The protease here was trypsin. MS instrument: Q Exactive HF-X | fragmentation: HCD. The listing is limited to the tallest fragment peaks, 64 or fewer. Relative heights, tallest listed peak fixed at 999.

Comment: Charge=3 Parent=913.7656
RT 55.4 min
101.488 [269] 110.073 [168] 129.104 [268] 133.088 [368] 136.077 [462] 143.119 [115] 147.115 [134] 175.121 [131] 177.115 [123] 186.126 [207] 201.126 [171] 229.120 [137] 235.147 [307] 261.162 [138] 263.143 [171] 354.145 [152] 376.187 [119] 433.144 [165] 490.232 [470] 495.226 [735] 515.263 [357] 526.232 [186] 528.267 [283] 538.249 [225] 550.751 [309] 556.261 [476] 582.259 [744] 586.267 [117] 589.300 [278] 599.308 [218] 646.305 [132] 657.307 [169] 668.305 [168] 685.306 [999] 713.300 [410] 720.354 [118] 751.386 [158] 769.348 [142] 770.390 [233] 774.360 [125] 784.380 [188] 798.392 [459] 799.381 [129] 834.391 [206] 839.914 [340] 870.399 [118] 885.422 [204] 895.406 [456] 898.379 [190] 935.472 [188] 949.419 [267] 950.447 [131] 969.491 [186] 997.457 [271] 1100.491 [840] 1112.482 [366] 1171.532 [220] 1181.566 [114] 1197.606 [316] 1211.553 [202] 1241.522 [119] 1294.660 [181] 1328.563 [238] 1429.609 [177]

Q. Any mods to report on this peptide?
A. No modification to report.

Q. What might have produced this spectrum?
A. VYGKPFNYIDITSEYDNMVNNDK (0.90)

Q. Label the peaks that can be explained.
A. 490.232 is y4, 136.077 is imm(Y), 1112.482 is y9, 1197.606 is b10, 235.147 is a2, 589.300 is y5, 129.104 is y1-18, 949.419 is y8, 1328.563 is y11, 599.308 is b10^2, 834.391 is y7, 969.491 is b8, 1429.609 is y12, 263.143 is b2, 147.115 is y1, 376.187 is y3, 1241.522 is y10, 720.354 is y6

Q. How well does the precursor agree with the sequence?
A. That is an error of +7.9 ppm, since the calculated m/z is 913.7584.

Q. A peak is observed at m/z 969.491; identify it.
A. That peak, m/z 969.491, is b8: the first 8 residues (VYGKPFNY), charge 1+.

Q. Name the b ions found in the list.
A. b2, b8 and b10.

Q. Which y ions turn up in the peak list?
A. y1, y3, y4, y5, y6, y7, y8, y9, y10, y11 and y12.